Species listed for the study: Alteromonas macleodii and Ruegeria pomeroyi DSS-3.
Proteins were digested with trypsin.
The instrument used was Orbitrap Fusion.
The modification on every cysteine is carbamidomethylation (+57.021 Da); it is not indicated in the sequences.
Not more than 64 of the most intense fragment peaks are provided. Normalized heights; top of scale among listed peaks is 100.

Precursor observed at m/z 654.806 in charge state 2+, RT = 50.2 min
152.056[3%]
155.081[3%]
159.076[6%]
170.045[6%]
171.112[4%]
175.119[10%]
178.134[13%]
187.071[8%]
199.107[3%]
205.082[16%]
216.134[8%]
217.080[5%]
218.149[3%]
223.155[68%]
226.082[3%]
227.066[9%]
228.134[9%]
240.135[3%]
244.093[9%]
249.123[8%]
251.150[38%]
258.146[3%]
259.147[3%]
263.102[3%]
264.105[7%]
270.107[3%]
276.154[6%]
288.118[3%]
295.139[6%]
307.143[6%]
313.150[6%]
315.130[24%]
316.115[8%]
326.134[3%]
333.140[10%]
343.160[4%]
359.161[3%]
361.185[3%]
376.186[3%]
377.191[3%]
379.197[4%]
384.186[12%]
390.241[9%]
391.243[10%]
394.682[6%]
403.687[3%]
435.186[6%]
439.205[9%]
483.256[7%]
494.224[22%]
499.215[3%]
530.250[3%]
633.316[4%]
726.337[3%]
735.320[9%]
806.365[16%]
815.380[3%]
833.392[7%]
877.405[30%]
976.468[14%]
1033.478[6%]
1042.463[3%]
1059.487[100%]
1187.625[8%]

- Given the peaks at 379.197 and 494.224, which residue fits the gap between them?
  For a gap of 115.027, the match is aspartate (D), with residue mass 115.027.

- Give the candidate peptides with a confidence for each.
  SKYDPGSAAVQDA, 0.99

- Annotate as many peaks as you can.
  m/z 187.07: y2-H2O
m/z 199.11: b2-NH3
m/z 205.08: y2
m/z 216.13: b2
m/z 270.11: int DPG
m/z 313.15: int PGSA
m/z 315.13: y3-H2O
m/z 316.12: y3-NH3
m/z 333.14: y3
m/z 343.16: int VQD
m/z 359.16: b7-H2O 2+
m/z 361.19: b3-H2O
m/z 379.20: b3
m/z 384.19: int PGSAA
m/z 394.68: b8-H2O 2+
m/z 403.69: b8 2+
m/z 439.21: b9 2+
m/z 483.26: int PGSAAV
m/z 494.22: b4
m/z 806.37: b8
m/z 815.38: y9
m/z 877.41: b9
m/z 976.47: b10

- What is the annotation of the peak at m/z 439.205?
  The peak at m/z 439.205 is the ion b9 2+, which here means the first 9 residues (SKYDPGSAA), charge 2+.